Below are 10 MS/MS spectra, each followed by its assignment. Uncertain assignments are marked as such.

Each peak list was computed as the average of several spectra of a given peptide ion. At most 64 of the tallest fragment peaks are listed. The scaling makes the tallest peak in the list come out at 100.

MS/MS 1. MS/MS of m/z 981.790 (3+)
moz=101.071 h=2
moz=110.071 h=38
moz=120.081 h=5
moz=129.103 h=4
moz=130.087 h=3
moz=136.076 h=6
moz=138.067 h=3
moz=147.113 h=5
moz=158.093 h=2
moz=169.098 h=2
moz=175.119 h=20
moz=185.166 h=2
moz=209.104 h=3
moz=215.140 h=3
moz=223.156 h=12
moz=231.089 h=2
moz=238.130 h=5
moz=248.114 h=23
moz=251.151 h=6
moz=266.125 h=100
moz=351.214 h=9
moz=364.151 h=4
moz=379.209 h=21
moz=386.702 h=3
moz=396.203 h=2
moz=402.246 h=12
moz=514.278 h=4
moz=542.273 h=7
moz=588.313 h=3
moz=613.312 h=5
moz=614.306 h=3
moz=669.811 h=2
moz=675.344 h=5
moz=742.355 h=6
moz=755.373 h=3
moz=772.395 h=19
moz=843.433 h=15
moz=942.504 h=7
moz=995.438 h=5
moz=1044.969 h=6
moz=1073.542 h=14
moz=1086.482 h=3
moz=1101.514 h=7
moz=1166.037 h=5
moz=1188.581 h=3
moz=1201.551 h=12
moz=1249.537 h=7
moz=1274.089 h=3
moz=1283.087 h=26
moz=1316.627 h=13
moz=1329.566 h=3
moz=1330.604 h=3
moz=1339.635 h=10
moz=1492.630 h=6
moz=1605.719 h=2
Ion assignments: {"a2": 101.071, "imm. H": 110.071, "imm. Y": 136.076, "y1-NH3": 158.093, "AP internal": 169.098, "y1": 175.119, "AH internal": 209.104, "HI-CO internal": 223.156, "a3": 238.130, "b3-H2O": 248.114, "HI internal": 251.151, "b3": 266.125, "a4": 351.214, "YAE internal": 364.151, "b4": 379.209, "y8++": 386.702, "y4": 402.246, "a5": 514.278, "b5": 542.273, "y6": 588.313, "b6": 613.312, "b6 isotope": 614.306, "y7": 675.344, "b7": 742.355, "y8-NH3": 755.373, "y8": 772.395, "y9": 843.433, "y10": 942.504, "y21++": 995.438, "y22++": 1044.969, "y11": 1073.542, "b22++": 1086.482, "y23++": 1101.514, "y24++": 1166.037, "y12": 1188.581, "y25++": 1201.551, "y26-H2O++": 1274.089, "y26++": 1283.087, "y14": 1316.627, "y27++": 1339.635}
Leading candidate: GAHIYAEIVGYGATSDGADMVAPSGEGAVR with a sodium ion in place of a proton (+21.982 Da); the site is not settled (prob. 0.99)

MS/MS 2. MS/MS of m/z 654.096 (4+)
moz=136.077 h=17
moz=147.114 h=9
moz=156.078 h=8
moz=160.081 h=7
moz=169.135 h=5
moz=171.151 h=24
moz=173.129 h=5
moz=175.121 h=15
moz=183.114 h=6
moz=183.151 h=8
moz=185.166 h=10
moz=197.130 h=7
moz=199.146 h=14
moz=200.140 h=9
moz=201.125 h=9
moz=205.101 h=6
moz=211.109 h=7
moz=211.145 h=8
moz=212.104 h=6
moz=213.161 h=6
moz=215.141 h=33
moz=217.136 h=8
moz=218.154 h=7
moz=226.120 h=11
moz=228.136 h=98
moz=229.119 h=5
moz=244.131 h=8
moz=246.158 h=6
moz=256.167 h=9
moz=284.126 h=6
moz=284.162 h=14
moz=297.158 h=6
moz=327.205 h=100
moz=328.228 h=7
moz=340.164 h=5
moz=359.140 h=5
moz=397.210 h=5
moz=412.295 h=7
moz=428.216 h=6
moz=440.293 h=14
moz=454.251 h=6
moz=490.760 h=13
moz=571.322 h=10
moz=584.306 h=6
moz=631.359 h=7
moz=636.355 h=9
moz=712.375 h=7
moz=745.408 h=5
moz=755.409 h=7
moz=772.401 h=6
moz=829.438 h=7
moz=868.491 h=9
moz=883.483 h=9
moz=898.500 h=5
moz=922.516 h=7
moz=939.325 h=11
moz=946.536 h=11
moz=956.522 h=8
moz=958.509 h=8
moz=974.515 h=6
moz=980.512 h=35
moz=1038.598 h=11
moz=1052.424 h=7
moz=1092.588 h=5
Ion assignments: {"imm. Y": 136.077, "y1": 147.114, "a2": 171.151, "b2": 199.146, "y8": 922.516, "y17++": 956.522}
Leading candidate: VVMTN[Deamidated]GVFDILHAGHVSYLANARK (prob. 0.60)

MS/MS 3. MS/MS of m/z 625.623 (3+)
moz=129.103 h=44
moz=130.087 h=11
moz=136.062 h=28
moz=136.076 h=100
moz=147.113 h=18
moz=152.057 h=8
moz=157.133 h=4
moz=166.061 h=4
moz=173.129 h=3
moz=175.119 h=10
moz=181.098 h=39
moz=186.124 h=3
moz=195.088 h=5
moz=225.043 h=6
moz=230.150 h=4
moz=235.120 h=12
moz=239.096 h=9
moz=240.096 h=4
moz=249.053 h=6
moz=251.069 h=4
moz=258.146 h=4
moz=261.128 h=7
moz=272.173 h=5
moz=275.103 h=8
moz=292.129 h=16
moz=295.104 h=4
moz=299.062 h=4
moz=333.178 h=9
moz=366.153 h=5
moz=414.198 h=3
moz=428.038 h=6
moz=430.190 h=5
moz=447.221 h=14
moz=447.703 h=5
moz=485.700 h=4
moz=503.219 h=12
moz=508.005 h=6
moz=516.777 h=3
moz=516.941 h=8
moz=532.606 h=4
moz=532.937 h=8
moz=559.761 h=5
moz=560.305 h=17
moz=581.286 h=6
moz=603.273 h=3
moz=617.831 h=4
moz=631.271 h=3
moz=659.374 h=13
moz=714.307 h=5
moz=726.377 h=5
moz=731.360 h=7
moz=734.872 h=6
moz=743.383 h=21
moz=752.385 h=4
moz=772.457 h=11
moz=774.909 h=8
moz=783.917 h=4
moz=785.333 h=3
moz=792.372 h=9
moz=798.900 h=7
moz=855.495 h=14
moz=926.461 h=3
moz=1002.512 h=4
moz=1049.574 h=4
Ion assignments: {"y1-H2O": 129.103, "y1-NH3": 130.087, "imm. Y": 136.076, "y1": 147.113, "GH internal": 195.088, "y2-H2O": 258.146, "b2-NH3": 275.103, "b2": 292.129, "y3": 333.178, "GGHN internal": 366.153, "INGE internal": 414.198, "y4-NH3": 430.190, "y4": 447.221, "y5": 560.305, "y6": 659.374, "y7": 772.457, "b8": 785.333, "y15++": 792.372, "y8-H2O": 855.495}
Leading candidate: YQGGHNAGH[Phospho]TLVINGEK (prob. 0.99)

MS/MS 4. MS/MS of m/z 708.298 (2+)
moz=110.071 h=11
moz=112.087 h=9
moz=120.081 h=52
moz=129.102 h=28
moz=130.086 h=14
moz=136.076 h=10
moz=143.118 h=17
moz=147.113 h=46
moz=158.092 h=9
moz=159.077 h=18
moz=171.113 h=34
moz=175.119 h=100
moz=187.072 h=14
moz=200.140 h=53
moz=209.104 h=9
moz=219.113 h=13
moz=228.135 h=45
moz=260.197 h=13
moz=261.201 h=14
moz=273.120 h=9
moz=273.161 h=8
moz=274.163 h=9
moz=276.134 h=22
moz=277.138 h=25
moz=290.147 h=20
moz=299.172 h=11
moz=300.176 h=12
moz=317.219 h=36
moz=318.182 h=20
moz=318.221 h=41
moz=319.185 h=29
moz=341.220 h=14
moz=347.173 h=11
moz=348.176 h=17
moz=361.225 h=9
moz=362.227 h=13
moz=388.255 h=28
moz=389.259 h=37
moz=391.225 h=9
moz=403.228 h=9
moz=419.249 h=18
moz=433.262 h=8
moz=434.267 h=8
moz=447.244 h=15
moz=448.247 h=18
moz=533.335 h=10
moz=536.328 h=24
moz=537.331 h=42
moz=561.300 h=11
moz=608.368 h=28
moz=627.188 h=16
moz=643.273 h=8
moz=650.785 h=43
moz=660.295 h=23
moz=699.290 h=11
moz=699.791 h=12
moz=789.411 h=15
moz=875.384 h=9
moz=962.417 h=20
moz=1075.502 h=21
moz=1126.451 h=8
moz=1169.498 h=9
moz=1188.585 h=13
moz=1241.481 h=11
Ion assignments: {"imm. R-NH3": 112.087, "y1-NH3": 158.092, "y1": 175.119, "y2-NH3": 273.120, "y2": 290.147, "y3": 403.228, "y5": 561.300, "b6": 627.188, "prec-H2O++": 699.290, "prec-NH3++": 699.791, "y7": 789.411, "b11": 1126.451, "b12": 1241.481}
Leading candidate: DASESDVEASLDR, carrying a sodium ion in place of a proton (+21.982 Da) at an undetermined site (prob. 0.90)

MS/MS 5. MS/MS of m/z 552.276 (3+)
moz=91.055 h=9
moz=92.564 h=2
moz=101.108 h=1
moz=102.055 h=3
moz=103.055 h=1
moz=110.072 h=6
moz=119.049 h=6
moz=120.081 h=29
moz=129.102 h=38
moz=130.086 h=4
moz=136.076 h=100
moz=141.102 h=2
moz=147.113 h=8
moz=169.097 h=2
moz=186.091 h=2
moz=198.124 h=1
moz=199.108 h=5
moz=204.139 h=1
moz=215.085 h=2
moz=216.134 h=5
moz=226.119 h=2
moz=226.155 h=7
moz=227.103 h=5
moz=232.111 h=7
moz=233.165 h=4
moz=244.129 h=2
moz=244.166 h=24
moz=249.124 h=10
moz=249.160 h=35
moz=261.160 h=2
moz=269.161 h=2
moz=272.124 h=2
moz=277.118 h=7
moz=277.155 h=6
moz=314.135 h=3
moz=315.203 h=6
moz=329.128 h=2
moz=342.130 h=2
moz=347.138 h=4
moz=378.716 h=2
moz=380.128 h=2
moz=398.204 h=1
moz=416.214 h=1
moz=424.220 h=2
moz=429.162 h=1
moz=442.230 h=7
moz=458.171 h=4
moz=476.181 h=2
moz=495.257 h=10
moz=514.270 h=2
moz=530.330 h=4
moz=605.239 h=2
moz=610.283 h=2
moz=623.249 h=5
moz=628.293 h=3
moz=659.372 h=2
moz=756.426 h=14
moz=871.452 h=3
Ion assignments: {"imm. K": 101.108, "imm. E": 102.055, "imm. F": 120.081, "y1-H2O": 129.102, "y1-NH3": 130.086, "imm. Y": 136.076, "AP-CO internal": 141.102, "y1": 147.113, "AP internal": 169.097, "SK-H2O internal": 198.124, "PE-CO internal": 199.108, "SK internal": 216.134, "y2-H2O": 226.155, "PE internal": 227.103, "CK internal": 232.111, "LF-CO internal": 233.165, "KD internal": 244.129, "y2": 244.166, "FE-CO internal": 249.124, "a2": 249.160, "LF internal": 261.160, "FE internal": 277.118, "b2": 277.155, "PES internal": 314.135, "y3": 315.203, "DPE internal": 342.130, "CKD internal": 347.138, "y7++": 378.716, "FEC internal": 380.128, "ESKA internal": 416.214, "b3": 424.220, "DPES internal": 429.162, "PESK internal": 442.230, "ECKD internal": 476.181, "y5": 530.330, "y6": 659.372, "y7": 756.426, "y8": 871.452}
Leading candidate: YLFECKDPESKAPK (prob. 0.99)

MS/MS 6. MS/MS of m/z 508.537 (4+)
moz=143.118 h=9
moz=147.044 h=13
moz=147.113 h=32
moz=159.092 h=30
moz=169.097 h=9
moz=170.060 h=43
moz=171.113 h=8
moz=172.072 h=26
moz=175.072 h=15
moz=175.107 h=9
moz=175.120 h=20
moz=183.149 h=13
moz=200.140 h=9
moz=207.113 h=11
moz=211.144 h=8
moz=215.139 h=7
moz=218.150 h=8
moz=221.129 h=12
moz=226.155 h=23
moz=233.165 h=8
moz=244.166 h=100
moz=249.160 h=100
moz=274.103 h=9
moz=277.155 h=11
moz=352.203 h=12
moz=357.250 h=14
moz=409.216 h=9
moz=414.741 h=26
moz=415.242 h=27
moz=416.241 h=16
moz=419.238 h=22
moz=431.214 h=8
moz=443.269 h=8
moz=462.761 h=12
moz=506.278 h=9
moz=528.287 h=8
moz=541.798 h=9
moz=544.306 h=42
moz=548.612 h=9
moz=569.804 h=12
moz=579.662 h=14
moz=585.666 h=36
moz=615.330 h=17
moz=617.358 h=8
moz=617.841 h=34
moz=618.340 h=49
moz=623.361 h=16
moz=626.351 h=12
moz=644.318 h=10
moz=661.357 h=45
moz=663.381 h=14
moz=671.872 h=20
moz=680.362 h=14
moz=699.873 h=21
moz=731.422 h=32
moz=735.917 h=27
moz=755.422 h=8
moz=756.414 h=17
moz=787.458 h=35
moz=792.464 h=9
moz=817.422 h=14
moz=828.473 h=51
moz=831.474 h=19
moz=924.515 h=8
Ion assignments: {"y1": 147.113, "y2-H2O": 226.155, "y2": 244.166, "a2": 249.160, "b2": 277.155, "y3": 357.250, "STIE internal": 431.214, "y8++": 462.761, "y9++": 506.278, "y10++": 541.798, "y16+++": 585.666, "y11++": 615.330, "y17+++": 623.361, "y12++": 671.872, "y13++": 735.917, "y7": 787.458, "y14++": 792.464, "y8": 924.515}
Leading candidate: YIGNIKLFASHSTIELPK (prob. 0.99)

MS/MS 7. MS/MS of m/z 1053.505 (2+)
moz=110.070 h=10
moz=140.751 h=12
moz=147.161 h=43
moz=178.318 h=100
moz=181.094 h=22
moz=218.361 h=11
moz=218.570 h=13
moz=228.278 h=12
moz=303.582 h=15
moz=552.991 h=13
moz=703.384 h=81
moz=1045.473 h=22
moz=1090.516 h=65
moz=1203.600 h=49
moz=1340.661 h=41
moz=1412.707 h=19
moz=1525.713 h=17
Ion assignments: {"imm. H": 110.070, "y7": 703.384, "y11": 1090.516, "y12": 1203.600, "y13": 1340.661}
Leading candidate: YQSTTNAHINTGDGVGMAIR (prob. 0.90)

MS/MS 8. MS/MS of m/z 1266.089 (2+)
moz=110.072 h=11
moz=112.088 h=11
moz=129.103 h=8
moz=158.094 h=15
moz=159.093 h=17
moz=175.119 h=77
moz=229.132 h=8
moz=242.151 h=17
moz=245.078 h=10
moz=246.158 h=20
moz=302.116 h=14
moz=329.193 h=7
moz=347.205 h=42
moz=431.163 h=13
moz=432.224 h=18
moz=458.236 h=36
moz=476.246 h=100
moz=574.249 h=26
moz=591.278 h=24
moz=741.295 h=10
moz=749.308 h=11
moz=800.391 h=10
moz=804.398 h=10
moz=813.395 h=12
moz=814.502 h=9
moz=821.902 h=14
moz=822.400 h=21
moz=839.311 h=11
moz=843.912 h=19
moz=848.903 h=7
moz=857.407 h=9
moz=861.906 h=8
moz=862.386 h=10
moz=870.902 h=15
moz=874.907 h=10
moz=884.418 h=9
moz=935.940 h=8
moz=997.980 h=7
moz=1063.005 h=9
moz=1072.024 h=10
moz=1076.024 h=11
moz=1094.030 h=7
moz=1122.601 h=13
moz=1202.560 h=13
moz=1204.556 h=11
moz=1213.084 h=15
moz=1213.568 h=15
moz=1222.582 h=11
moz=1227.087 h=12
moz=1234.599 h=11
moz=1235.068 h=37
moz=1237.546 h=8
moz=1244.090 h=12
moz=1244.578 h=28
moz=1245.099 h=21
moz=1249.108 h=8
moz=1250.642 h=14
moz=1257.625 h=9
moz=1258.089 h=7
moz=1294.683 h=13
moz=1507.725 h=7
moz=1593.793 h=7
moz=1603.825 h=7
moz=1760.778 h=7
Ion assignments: {"imm. R-NH3": 112.088, "y1-NH3": 158.094, "imm. W": 159.093, "y1": 175.119, "y2-NH3": 229.132, "DE internal": 245.078, "y2": 246.158, "b2": 302.116, "y3-H2O": 329.193, "y3": 347.205, "y4-H2O": 458.236, "y4": 476.246, "y5-NH3": 574.249, "y5": 591.278, "b7": 839.311, "y10": 1122.601, "b11": 1237.546, "prec-NH3++": 1257.625, "y12": 1294.683, "y15": 1593.793}
Leading candidate: WDEVGVDVVAEATGLFLTDETAR with a potassium ion in place of a proton (+37.956 Da); the site is not settled (prob. 0.90)

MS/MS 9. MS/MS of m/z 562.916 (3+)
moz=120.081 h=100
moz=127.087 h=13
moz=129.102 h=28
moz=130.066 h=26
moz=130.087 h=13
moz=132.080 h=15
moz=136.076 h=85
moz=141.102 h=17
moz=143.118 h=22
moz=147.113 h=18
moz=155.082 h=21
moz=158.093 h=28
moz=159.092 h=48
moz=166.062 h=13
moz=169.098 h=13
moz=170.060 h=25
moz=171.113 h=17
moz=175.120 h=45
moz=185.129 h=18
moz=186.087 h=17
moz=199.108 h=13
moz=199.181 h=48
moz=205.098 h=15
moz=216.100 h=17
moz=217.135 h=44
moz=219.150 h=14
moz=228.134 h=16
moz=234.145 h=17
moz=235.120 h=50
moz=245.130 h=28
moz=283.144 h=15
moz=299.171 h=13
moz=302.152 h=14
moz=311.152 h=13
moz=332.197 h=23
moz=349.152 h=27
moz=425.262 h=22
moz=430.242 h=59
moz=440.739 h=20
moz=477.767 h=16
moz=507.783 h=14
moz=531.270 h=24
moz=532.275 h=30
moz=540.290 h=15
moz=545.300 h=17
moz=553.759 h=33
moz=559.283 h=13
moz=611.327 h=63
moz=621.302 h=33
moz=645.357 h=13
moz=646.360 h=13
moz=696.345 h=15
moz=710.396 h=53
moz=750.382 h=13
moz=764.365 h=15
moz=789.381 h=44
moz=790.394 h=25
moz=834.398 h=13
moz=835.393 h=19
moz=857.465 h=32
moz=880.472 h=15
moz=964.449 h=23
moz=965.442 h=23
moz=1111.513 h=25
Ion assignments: {"y1-NH3": 158.093, "imm. W": 159.092, "y1": 175.120, "y4": 430.242, "y5": 559.283, "y6": 696.345}
Leading candidate: WETWQEMHEPGTR (prob. 0.90)

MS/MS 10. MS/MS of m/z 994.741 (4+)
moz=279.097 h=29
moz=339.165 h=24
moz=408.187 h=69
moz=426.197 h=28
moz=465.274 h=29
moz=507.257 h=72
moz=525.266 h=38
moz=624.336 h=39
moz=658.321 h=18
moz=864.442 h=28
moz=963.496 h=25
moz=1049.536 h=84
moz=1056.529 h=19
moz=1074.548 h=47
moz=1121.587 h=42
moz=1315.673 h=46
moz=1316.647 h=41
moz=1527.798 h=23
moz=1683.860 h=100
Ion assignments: {"b2": 279.097, "y3": 465.274, "y13++": 658.321, "y8": 864.442, "y19++": 963.496, "y20++": 1056.529, "y11": 1121.587, "y13": 1315.673, "y15": 1527.798}
Leading candidate: YDSSATLDEMK[Label:2H(4)]QYTVQWANNVIVGHGSIGAGVDWQK[Label:2H(4)] (prob. 0.60)

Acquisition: The sample material stems from Escherichia coli. Fragmentation was done with HCD.